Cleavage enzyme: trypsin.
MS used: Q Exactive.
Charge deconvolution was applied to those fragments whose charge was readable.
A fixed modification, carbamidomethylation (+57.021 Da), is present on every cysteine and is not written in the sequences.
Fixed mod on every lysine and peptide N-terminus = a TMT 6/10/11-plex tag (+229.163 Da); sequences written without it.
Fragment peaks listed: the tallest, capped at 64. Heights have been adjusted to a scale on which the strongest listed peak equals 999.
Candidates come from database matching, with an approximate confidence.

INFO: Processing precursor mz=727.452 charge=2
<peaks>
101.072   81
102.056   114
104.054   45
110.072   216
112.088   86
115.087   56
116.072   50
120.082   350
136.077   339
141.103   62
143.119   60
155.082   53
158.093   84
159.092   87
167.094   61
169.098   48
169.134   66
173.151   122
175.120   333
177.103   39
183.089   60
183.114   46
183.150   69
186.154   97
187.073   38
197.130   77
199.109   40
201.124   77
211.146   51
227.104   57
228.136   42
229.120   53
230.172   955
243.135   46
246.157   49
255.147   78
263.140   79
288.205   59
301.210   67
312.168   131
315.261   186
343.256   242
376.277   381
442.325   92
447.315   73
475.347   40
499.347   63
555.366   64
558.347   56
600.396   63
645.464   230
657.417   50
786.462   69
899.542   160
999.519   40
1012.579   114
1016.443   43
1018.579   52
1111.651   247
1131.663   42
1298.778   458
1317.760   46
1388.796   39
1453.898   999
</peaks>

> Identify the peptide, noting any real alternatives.
IVGTLGQ[+0.9840]ILGPR (prob. 95%)

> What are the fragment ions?
112.088: R-NH3 immonium, 158.093: y1-NH3, 175.120: y1, 230.172: whole tag, 255.147: y2-NH3, 312.168: y3-NH3, 315.261: a1, 343.256: b1, 442.325: b2, 499.347: b3, 555.366: y5, 600.396: b4, 899.542: b7, 1012.579: y10, 1111.651: y11, 1453.898: precursor

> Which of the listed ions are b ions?
b1, b2, b3, b4 and b7.

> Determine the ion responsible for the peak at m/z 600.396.
m/z 600.396 corresponds to b4, i.e. the first 4 residues (IVGT), charge 1+.